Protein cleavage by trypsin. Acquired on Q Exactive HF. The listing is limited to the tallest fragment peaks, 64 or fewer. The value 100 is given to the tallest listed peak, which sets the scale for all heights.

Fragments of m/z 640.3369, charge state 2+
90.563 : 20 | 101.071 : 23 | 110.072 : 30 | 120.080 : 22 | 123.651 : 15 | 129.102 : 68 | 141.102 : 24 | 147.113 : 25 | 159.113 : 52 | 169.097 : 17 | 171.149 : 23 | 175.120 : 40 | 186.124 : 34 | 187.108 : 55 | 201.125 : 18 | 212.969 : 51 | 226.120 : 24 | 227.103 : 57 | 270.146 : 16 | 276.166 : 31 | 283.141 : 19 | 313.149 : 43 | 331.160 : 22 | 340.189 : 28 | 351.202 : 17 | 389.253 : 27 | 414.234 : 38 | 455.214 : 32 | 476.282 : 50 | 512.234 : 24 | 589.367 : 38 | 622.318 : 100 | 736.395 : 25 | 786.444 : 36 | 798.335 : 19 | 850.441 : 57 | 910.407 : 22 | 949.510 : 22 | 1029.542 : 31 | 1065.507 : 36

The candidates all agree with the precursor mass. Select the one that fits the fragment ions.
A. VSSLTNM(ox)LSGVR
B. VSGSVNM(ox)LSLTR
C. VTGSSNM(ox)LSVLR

Best fit: B

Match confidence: 99%
Interpreted peaks: 159.11 -> a2 | 169.10 -> b2-H2O | 175.12 -> y1 | 187.11 -> b2 | 226.12 -> b3-H2O | 276.17 -> y2 | 313.15 -> b4-H2O | 331.16 -> b4 | 389.25 -> y3 | 476.28 -> y4 | 589.37 -> y5 | 736.40 -> y6 | 786.44 -> y7-CH4SO | 850.44 -> y7 | 949.51 -> y8